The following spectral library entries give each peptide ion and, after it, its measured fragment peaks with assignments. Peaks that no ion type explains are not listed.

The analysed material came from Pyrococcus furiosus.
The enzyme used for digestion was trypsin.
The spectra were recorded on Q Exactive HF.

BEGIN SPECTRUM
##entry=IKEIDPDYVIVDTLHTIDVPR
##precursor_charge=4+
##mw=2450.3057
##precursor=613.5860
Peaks
110.072:0.41 [H immonium]
136.076:1.00 [Y immonium]
175.119:0.14 [y1]
272.173:0.18 [y2]
316.152:0.09 [internal VDT]
371.239:0.65 [y3]
410.227:0.12 [y7-H2O 2+]
419.233:0.16 [y7 2+]
486.266:0.22 [y4]
599.348:0.31 [b5]
633.343:0.44 [y11 2+]
700.401:0.64 [y6]
811.422:0.19 [b7]
837.459:0.58 [y7]
974.481:0.17 [b8]
END SPECTRUM
Match probability: 99%

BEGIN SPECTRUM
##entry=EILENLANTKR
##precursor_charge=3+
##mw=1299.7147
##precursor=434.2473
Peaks
175.119:0.42 [y1]
200.139:0.13 [internal NL-CO]
215.139:1.00 [a2]
225.125:0.07 [b2-H2O]
226.083:0.12 [internal EN-H2O]
228.135:0.06 [internal NL]
243.134:0.32 [b2]
244.093:0.23 [internal EN]
303.214:0.08 [y2]
357.176:0.13 [internal LEN]
404.261:0.12 [y3]
408.740:0.13 [y7 2+]
464.254:0.28 [y8-H2O 2+]
473.262:0.07 [y8 2+]
501.275:0.06 [y4-NH3]
518.307:0.39 [y4]
589.341:0.80 [y5]
702.425:0.10 [y6]
816.462:0.27 [y7]
END SPECTRUM
Match probability: 99%

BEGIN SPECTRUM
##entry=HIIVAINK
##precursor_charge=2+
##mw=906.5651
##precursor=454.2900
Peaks
110.072:1.00 [H immonium]
129.102:0.78 [y1-H2O]
147.112:0.25 [y1]
223.155:0.92 [a2]
227.174:0.05 [internal II]
244.129:0.08 [y2-NH3]
251.148:0.36 [b2]
261.156:0.31 [y2]
284.197:0.11 [internal IVA]
346.223:0.13 [b3-H2O]
364.231:0.06 [b3]
374.239:0.08 [y3]
397.280:0.07 [internal IIVA]
463.304:0.11 [b4]
534.340:0.36 [b5]
657.420:0.08 [y6]
END SPECTRUM
Match probability: 99%

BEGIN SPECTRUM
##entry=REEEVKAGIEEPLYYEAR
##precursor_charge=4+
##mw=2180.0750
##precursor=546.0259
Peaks
112.088:0.06 [R-NH3 immonium]
136.076:1.00 [Y immonium]
143.118:0.05 [internal GI-CO]
158.092:0.05 [y1-NH3]
171.114:0.05 [internal GI]
175.120:0.33 [y1]
183.149:0.25 [internal PL-CO]
211.143:0.05 [internal PL]
246.156:0.48 [y2]
370.246:0.07 [internal KAGI]
375.199:0.24 [y3]
415.197:0.07 [b3]
538.261:0.53 [y4]
544.234:0.22 [b4]
615.309:0.06 [a5]
635.813:0.26 [b11 2+]
643.302:0.37 [b5]
684.339:0.05 [b12 2+]
701.325:0.74 [y5]
740.886:0.06 [b13 2+]
814.415:0.07 [y6]
911.469:0.06 [y7]
END SPECTRUM
Match probability: 99%